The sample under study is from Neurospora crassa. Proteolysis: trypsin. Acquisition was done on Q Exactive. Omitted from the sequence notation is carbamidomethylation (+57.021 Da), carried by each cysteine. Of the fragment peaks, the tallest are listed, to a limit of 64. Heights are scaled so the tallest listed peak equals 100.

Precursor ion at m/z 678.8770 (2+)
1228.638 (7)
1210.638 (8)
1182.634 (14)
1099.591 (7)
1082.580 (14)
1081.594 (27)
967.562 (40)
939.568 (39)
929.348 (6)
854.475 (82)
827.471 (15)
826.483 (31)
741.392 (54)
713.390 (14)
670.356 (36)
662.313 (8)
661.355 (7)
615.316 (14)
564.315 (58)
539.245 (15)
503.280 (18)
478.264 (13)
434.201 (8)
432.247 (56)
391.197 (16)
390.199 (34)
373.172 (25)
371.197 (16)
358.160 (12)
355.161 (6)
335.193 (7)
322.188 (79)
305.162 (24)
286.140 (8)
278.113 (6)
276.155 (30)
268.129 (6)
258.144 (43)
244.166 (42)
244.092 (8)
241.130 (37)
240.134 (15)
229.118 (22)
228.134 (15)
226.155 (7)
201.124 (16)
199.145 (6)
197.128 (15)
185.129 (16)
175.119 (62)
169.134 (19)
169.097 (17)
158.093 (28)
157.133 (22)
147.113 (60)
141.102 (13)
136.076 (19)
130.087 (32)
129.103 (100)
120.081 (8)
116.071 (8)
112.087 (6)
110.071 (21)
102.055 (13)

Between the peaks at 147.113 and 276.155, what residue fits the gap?
The observed gap, 129.042, agrees with the residue mass of glutamate (E), 129.043.

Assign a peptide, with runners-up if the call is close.
- TRPVSEALLNEK - 99%

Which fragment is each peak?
[(102.055, "imm. E"), (112.087, "imm. R-17"), (129.103, "y1-18"), (130.087, "y1-17"), (147.113, "y1"), (241.130, "b2-17"), (258.144, "y2-18"), (276.155, "y2"), (371.197, "b7^2+"), (373.172, "y3-17"), (390.199, "y3"), (503.280, "y4"), (670.356, "b6"), (713.390, "a7"), (741.392, "b7"), (826.483, "a8"), (854.475, "b8"), (939.568, "a9"), (967.562, "b9"), (1081.594, "b10"), (1082.580, "y10-17"), (1099.591, "y10"), (1210.638, "b11")]